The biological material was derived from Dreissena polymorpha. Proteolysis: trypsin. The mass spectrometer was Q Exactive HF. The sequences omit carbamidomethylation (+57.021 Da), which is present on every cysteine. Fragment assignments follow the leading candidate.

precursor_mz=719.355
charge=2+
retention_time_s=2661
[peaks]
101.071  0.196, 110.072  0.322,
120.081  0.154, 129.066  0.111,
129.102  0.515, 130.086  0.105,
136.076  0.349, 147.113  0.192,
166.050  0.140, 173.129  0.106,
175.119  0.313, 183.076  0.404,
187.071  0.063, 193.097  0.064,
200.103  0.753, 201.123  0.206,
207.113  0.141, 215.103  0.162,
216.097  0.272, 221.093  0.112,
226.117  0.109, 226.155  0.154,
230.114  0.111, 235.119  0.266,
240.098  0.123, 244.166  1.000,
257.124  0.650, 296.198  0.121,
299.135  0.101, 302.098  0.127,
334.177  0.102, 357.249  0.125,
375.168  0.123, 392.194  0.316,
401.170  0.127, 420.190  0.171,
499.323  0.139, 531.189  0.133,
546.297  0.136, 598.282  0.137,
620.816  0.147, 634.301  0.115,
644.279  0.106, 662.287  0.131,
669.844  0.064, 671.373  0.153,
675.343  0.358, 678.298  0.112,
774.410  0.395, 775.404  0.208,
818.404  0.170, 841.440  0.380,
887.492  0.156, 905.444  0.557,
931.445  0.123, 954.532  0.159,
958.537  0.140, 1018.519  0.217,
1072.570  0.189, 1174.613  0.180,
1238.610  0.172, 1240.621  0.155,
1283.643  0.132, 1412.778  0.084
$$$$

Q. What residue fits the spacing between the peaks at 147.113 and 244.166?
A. The gap equals 97.053 and corresponds to proline (P), which has a residue mass of 97.053.

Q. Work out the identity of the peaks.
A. 147.113 (y1 +K), 244.166 (y2 +P), 357.249 (y3 +L), 499.323 (y5 +AA), 671.373 (y7 +GD), 818.404 (y8 +M[+15.9949]), 905.444 (y9 +S), 1018.519 (y10 +I), 1238.610 (y12 +GY), 200.103 (b2 +AQ), 257.124 (b3 +G), 420.190 (b4 +Y), 129.102 (y1-H2O), 130.086 (y1-NH3), 226.155 (y2-H2O), 841.440 (y9-CH4SO), 1174.613 (y12-CH4SO), 183.076 (b2-NH3), 240.098 (b3-NH3), 392.194 (a4), 334.177 (int GYI), 101.071 (imm(Q)), 136.076 (imm(Y))

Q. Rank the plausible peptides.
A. AQGYISM[+15.9949]GDAALPK, near certain

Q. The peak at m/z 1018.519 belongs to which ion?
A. The peak at m/z 1018.519 comes from y10, that is, the last 10 residues (ISMGDAALPK), charge 1+.

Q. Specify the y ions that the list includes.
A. y1, y2, y3, y5, y7, y8, y9, y10 and y12.